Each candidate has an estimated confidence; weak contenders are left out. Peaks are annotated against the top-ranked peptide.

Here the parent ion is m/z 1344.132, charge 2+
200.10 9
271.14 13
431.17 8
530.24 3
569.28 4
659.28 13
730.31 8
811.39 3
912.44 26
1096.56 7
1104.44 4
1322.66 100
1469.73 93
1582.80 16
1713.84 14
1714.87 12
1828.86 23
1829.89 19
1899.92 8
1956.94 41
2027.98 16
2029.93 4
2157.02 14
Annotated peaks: 569.28 is y4; 811.39 is y6 +EL; 912.44 is y7 +T; 1096.56 is y9 +AI; 1322.66 is y11 +PE; 1469.73 is y12 +F; 1582.80 is y13 +I; 1713.84 is y14 +M; 1828.86 is y15 +D; 1899.92 is y16 +A; 1956.94 is y17 +G; 2027.98 is y18 +A; 2157.02 is y19 +E; 200.10 is b2 +AQ; 271.14 is b3 +A; 431.17 is b4 +C[+57.0215]; 530.24 is b5 +V; 659.28 is b6 +E; 730.31 is b7 +A; 1104.44 is b11
Plausible peptides:
  AQAC[+57.0215]VEAGADMIFPEAITELQMYK as its M+1 isotope - 90%
Modifications: carbamidomethylation on C4
Elemental formula: C117H184N28O38S3
Intensity explained: 92%
Bonds covered: 16 of 23
Observed mass: 2686.249 Da (M+1 peak)

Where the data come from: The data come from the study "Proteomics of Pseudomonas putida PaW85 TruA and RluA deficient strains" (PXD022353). The sample was prepared from Pseudomonas putida KT2440. Recorded for this sample: strain: PaW85 (KT2440 isogenic); material: whole cells; genotype: truA deletion; medium: M9 glucose + casamino acids; time: mid-log phase. Digestion was done with trypsin. For these measurements the instrument was LTQ Orbitrap XL.